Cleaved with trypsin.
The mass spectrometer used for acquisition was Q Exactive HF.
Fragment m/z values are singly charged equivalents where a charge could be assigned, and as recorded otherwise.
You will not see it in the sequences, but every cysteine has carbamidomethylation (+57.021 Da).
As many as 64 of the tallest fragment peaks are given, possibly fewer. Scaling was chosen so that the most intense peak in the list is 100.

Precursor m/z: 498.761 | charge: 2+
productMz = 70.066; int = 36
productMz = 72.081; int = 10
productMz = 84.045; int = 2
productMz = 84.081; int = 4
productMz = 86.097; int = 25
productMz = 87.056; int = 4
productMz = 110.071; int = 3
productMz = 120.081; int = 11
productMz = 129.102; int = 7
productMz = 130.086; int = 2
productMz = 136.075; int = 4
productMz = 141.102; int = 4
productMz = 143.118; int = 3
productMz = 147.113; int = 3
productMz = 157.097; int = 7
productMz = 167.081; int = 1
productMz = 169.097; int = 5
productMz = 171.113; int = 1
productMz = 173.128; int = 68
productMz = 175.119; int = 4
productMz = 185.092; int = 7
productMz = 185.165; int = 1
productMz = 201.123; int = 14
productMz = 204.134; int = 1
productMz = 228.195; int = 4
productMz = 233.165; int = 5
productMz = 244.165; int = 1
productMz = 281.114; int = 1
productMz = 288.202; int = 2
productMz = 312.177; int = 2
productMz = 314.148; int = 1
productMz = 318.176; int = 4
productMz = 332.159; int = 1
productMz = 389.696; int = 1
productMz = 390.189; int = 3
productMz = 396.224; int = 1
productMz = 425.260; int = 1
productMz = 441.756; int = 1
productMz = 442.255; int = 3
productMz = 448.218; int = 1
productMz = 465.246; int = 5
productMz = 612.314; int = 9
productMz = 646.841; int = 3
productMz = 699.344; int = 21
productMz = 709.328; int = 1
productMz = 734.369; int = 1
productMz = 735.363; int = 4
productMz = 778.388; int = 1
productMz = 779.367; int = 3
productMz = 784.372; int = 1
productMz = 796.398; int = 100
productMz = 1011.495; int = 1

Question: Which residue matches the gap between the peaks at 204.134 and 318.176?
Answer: Spacing 114.042 -> asparagine (N), residue mass 114.043.

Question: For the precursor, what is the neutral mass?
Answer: 995.507 Da, i.e. (m/z − 1.00728) × 2.

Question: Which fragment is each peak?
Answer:
* 70.066 = imm. P
* 84.081 = imm. K-NH3
* 86.097 = imm. L/I
* 87.056 = imm. N
* 120.081 = imm. F
* 129.102 = y1-H2O
* 130.086 = y1-NH3
* 147.113 = y1
* 157.097 = internal PS-CO
* 167.081 = internal PS-H2O
* 173.128 = a2
* 185.092 = internal PS
* 201.123 = b2
* 204.134 = y2
* 314.148 = internal PSF-H2O
* 318.176 = y3
* 332.159 = internal PSF
* 389.696 = y7-H2O^2
* 390.189 = y7-NH3^2
* 448.218 = y4-NH3
* 465.246 = y4
* 612.314 = y5
* 699.344 = y6
* 778.388 = y7-H2O
* 779.367 = y7-NH3
* 796.398 = y7

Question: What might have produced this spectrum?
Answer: SLPSFFNGK
Match confidence: 99%
Close rivals: none in contention

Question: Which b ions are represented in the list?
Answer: b2.

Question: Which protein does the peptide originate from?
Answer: SWI/SNF complex subunit SWI3D (SWI3D, Q8VY05), residues 166 to 174 (other genes whose proteins hold it: 1).